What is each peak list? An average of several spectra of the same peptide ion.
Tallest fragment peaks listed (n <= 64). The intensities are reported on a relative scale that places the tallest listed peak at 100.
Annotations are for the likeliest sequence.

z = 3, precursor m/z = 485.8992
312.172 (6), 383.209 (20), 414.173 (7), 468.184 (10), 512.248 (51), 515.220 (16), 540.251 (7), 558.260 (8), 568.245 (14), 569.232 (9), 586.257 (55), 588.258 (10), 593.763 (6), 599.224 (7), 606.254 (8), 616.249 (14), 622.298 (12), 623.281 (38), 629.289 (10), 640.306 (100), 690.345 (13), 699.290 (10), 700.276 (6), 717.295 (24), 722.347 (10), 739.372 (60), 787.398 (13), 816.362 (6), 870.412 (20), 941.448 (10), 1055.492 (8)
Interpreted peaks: y2 at 312.172, y3 at 383.209, int(PAMN) at 414.173, y4 at 512.248, b5 at 515.220, a6 at 558.260, b6-H2O at 568.245, b6-NH3 at 569.232, b6 at 586.257, y10²⁺ at 593.763, int(PAMNAM) at 616.249, y5-H2O at 622.298, y5-NH3 at 623.281, y11²⁺ at 629.289, y5 at 640.306, b7-H2O at 699.290, b7 at 717.295, y6-NH3 at 722.347, y6 at 739.372, b8 at 816.362, y7 at 870.412, y8 at 941.448, y9 at 1055.492
Top hit: TPAMNAMVQEAHR 0.99
Elemental formula: C59H98N20O19S2 | Calculated monoisotopic mass: 1454.6759 Da | Residues the ladder does not order: T1-P2, H12-R13

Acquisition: The sample is from Zea mays. The experiment used CID for fragmentation.